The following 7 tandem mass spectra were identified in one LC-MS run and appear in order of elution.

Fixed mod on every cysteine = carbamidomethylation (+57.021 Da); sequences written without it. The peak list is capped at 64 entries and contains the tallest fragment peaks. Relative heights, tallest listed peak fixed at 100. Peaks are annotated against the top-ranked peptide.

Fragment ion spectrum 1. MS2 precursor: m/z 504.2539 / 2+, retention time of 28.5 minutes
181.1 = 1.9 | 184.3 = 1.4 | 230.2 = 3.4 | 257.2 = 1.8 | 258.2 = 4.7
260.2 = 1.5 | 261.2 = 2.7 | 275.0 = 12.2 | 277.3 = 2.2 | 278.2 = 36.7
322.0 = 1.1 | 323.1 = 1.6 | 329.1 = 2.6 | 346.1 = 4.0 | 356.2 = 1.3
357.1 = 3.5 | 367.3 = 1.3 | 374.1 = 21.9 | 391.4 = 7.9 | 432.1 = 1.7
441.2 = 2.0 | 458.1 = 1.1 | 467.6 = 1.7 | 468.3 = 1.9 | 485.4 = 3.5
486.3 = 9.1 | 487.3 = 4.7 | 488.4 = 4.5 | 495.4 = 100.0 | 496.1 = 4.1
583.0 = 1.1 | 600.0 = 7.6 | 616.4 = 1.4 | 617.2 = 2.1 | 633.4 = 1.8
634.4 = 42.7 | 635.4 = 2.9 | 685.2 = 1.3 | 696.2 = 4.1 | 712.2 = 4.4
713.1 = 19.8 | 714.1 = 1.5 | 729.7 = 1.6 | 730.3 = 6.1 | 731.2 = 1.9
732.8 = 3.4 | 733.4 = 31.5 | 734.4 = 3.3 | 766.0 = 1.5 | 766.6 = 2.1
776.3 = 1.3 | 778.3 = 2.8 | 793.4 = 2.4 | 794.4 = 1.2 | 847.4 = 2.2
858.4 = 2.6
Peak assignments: 278.2: y2, 391.4: y3, 634.4: y5, 733.4: y6, 847.4: y7, 275.0: b2, 374.1: b3, 617.2: b5, 730.3: b6, 261.2: y2-NH3, 258.2: b2-NH3, 357.1: b3-NH3, 712.2: b6-H2O, 346.1: a3, 495.4: parent-H2O++, 635.4: y5 M+1, 731.2: b6 M+1, 734.4: y6 M+1
Best candidate: CNVENLPR[Label:13C(6)] (almost certain, 99%)

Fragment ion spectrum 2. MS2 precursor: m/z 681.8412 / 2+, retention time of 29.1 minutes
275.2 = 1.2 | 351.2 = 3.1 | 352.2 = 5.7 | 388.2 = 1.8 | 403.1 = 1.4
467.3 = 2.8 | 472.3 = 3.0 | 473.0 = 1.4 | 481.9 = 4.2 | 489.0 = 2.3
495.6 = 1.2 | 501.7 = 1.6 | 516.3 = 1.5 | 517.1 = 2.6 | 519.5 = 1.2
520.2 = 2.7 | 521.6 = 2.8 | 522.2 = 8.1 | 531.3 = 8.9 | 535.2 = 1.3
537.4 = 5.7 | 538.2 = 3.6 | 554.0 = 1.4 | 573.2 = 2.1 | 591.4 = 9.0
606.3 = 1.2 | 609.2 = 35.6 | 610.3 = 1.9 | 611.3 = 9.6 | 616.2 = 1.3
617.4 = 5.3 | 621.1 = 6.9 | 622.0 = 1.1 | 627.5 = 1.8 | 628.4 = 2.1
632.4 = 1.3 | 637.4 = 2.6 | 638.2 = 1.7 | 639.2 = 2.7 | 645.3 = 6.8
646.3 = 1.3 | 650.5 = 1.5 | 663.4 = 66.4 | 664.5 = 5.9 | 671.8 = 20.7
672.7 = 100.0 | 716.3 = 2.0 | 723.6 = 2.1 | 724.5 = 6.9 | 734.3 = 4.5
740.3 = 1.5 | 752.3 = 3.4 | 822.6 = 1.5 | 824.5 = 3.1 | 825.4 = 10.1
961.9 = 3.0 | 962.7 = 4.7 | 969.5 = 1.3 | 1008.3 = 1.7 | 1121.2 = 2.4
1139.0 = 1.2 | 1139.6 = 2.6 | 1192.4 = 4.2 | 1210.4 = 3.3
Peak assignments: 611.3: y6, 724.5: y7, 825.4: y8, 962.7: y9, 481.9: y9++, 531.3: y10++, 617.4: y12++, 538.2: b5, 639.2: b6, 752.3: b7, 1139.6: b11, 522.2: y10-H2O++, 520.2: b5-H2O, 734.3: b7-H2O, 672.7: parent-H2O++
Best candidate: EGDVHTLGCGIAK[Label:13C(6)] (almost certain, 99%)

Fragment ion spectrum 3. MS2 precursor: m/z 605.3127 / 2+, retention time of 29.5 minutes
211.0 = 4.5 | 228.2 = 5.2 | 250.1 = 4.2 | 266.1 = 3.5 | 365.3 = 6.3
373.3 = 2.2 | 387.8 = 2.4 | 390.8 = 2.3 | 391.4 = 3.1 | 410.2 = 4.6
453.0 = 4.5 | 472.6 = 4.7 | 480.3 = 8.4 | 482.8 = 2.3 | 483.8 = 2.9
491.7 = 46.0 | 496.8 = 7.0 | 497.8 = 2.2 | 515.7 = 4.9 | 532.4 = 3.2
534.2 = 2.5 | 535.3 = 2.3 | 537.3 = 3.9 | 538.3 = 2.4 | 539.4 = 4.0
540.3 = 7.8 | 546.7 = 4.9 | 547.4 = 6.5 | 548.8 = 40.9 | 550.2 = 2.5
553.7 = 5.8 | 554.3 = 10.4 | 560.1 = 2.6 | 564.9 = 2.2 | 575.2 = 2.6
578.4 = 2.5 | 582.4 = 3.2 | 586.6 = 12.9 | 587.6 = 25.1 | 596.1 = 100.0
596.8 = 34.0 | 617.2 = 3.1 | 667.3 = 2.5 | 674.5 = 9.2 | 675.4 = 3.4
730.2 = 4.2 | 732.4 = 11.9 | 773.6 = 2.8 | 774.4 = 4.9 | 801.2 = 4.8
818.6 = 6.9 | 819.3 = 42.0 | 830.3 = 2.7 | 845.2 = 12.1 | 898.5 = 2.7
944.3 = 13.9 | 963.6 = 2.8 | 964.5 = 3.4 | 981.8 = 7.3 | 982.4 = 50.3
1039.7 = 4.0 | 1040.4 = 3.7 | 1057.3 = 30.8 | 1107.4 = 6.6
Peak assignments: 266.1: y2, 365.3: y3, 480.3: y4, 617.2: y5, 732.4: y6, 819.3: y7, 982.4: y8, 491.7: y8++, 548.8: y9++, 228.2: b2, 730.2: b6, 845.2: b7, 944.3: b8, 1057.3: b9, 964.5: y8-H2O, 211.0: b2-NH3, 373.3: b3-H2O, 575.2: b5-H2O, 596.1: parent-H2O++
Best candidate: LNYSDHDVIK[Label:13C(6)] (almost certain, 99%)

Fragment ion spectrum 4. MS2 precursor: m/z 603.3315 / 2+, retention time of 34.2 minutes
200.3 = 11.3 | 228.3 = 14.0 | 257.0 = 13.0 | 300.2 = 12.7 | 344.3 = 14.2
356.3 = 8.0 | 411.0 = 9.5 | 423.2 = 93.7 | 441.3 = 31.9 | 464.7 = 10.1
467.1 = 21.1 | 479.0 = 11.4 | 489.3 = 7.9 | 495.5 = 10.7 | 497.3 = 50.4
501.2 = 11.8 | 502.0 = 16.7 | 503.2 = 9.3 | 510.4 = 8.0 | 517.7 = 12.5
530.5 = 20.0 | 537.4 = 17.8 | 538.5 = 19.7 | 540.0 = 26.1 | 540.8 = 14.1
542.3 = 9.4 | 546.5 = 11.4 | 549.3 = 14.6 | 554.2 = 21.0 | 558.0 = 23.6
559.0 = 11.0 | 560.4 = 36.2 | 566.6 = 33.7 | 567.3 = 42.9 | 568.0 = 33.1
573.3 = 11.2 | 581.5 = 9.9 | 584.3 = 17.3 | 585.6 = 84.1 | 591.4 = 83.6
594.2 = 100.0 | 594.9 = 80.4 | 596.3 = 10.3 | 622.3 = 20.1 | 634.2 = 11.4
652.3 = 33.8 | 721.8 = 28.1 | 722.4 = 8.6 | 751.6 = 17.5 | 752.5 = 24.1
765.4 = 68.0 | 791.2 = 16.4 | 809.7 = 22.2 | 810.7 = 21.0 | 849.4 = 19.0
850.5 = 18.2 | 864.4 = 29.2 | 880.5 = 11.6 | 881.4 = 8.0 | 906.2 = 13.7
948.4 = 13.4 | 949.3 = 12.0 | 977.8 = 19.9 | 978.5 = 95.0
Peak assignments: 467.1: y4, 652.3: y6, 765.4: y7, 864.4: y8, 978.5: y9, 546.5: y10++, 441.3: b4, 423.2: b4-H2O, 722.4: b7-NH3, 594.2: parent-H2O++
Best candidate: NINVLNADAQK[Label:13C(6)] (almost certain, 99%)

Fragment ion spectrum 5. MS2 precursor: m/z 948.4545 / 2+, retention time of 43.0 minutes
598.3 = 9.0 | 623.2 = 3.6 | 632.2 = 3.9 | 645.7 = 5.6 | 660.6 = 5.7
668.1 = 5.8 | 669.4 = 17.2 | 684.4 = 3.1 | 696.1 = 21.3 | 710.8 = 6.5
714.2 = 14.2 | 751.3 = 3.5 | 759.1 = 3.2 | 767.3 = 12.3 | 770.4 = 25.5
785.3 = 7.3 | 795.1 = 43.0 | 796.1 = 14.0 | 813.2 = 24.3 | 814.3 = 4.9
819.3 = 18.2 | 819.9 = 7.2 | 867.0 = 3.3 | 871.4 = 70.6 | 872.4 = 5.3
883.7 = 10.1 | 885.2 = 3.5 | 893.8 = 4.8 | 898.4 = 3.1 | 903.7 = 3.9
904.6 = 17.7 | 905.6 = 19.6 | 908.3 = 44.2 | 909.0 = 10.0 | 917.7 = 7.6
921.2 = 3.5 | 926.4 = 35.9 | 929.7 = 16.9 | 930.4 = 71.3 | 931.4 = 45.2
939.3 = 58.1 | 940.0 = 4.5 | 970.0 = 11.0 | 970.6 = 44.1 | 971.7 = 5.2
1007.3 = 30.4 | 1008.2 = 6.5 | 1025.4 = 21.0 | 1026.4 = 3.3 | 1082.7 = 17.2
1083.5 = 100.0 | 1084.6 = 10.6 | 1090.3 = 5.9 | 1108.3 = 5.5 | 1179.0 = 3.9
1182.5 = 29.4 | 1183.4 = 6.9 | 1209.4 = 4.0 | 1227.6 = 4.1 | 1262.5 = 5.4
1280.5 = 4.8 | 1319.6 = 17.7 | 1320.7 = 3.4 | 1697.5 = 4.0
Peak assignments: 598.3: y5, 669.4: y6, 770.4: y7, 871.4: y8, 970.6: y9, 1083.5: y10, 1182.5: y11, 1319.6: y12, 710.8: y13++, 819.3: y15++, 714.2: b6, 813.2: b7, 926.4: b8, 1025.4: b9, 1227.6: b11, 696.1: b6-H2O, 908.3: b8-H2O, 1007.3: b9-H2O, 1209.4: b11-H2O, 1280.5: b12-H2O, 785.3: a7, 898.4: a8, 939.3: parent-H2O++, 814.3: b7 M+1, 872.4: y8 M+1, 971.7: y9 M+1, 1008.2: b9-H2O M+1, 1026.4: b9 M+1, 1084.6: y10 M+1, 1183.4: y11 M+1, 1320.7: y12 M+1
Best candidate: EEGCTHVIVTTACGSLR[Label:13C(6)] (almost certain, 99%)

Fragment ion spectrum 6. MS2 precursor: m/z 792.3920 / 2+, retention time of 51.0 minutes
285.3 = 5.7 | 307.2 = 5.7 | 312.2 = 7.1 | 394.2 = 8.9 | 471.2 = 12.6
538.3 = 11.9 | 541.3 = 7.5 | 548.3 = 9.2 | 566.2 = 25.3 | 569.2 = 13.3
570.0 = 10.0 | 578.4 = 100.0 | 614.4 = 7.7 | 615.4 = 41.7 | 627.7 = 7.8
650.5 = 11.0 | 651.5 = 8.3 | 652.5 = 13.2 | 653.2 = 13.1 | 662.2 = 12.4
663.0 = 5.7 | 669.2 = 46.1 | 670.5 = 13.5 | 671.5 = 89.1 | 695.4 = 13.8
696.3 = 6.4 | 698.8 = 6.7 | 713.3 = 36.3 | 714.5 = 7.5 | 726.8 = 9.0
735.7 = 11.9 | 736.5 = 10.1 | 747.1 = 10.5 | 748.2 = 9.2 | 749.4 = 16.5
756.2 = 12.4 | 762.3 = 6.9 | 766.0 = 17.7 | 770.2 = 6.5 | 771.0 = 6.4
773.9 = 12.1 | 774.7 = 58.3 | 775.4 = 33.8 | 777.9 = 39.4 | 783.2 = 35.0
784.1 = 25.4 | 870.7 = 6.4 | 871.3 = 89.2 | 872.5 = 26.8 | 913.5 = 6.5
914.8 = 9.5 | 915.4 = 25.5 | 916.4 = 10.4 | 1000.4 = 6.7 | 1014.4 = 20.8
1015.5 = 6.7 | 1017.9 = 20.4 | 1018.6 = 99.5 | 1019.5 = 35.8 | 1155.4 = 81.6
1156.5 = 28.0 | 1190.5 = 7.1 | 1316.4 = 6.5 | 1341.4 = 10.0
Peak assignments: 307.2: y3, 394.2: y4, 541.3: y5, 669.2: y6, 871.3: y8, 1018.6: y9, 1155.4: y10, 578.4: y10++, 627.7: y11++, 1341.4: y12, 671.5: y12++, 566.2: b5, 713.3: b6, 915.4: b8, 1190.5: b10, 1000.4: y9-H2O, 312.2: b3-H2O, 548.3: b5-H2O, 695.4: b6-H2O, 1316.4: b12-H2O, 538.3: a5, 783.2: parent-H2O++, 696.3: b6-H2O M+1, 714.5: b6 M+1, 872.5: y8 M+1, 916.4: b8 M+1, 1019.5: y9 M+1, 1156.5: y10 M+1
Best candidate: IESVHFSDQFSGPK[Label:13C(6)] (almost certain, 99%)

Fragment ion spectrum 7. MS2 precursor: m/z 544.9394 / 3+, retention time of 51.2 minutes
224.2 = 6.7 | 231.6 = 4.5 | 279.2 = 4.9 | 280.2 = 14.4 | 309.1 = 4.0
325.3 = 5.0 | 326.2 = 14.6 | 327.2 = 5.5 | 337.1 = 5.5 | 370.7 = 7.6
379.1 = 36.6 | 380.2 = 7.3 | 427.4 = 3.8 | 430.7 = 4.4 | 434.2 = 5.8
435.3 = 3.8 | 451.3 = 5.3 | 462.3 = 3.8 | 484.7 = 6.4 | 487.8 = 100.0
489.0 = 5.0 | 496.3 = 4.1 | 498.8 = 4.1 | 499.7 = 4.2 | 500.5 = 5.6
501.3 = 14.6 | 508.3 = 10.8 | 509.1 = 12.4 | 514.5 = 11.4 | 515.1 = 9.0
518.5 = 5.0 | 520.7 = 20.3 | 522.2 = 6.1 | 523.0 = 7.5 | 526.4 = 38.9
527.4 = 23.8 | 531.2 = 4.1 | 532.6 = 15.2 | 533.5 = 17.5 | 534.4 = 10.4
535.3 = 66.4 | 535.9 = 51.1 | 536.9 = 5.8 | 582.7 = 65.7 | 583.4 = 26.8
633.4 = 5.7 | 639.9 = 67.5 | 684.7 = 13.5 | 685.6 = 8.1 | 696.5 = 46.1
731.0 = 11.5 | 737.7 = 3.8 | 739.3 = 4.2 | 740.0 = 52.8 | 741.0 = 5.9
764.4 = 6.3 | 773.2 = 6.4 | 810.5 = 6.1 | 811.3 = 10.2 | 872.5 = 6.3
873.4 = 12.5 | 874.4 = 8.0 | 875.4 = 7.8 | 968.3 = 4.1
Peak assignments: 325.3: y3, 462.3: y4, 484.7: y8++, 582.7: y10++, 639.9: y11++, 696.5: y12++, 740.0: y13++, 731.0: y13-H2O++, 451.3: b5-H2O
Best candidate: GPSLNPVLDYDHGSR[Label:13C(6)] (almost certain, 99%)

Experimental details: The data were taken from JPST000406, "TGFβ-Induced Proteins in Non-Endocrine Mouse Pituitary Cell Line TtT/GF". Sample species: Mus musculus. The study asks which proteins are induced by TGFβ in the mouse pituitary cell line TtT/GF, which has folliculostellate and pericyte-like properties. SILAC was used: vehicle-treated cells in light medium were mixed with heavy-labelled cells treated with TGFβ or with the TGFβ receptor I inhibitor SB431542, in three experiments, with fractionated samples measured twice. Experimental condition: strain: TtT/GF; material: cultured cells; silac mix: vehicle (light) and TGFβ (heavy); fraction: fraction 8. The peptides come from proteins digested with trypsin. The instrument used was LTQ Orbitrap. Fragment masses are of low resolution, good to about 0.5 m/z.